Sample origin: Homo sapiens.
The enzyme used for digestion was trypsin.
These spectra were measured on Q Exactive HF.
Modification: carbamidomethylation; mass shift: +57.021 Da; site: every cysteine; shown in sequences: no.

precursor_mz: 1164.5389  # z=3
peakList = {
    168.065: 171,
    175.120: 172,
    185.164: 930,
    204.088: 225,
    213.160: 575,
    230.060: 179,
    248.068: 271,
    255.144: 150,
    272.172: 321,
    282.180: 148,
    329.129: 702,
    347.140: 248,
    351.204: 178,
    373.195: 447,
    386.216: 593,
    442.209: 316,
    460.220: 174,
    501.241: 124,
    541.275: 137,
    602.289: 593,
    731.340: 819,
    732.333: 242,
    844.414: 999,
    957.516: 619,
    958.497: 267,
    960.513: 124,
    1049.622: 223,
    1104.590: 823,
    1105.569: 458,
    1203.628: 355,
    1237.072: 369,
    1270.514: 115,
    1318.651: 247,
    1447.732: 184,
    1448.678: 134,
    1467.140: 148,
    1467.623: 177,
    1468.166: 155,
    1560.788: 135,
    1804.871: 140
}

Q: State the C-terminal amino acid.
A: R, that is, arginine.

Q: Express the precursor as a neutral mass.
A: 3490.595 Da. Working: subtract the proton mass 1.00728 from the m/z, then multiply by 3.

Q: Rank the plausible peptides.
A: {"LVCSVTDEDGPETHFDELEDVFLLETDNPR": "very likely, 90%"}

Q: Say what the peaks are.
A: 175.120: y1+ | 272.172: y2+ | 386.216: y3+ | 501.241: y4+ | 602.289: y5+ | 731.340: y6+ | 844.414: y7+ | 957.516: y8+ | 1104.590: y9+ | 1203.628: y10+ | 1318.651: y11+ | 1447.732: y12+ | 1560.788: y13+ | 1804.871: y15+ | 1237.072: y21++ | 1467.140: y25++ | 213.160: b2+ | 373.195: b3+ | 460.220: b4+ | 255.144: y2-NH3+ | 442.209: b4-H2O+ | 541.275: b5-H2O+ | 185.164: a2+ | 230.060: internal-CS-H2O | 248.068: internal-CS | 329.129: internal-VCS-H2O | 347.140: internal-VCS

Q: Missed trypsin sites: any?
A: It has none.

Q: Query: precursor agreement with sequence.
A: Using the theoretical m/z of 1164.5314, one obtains an error of +6.5 ppm.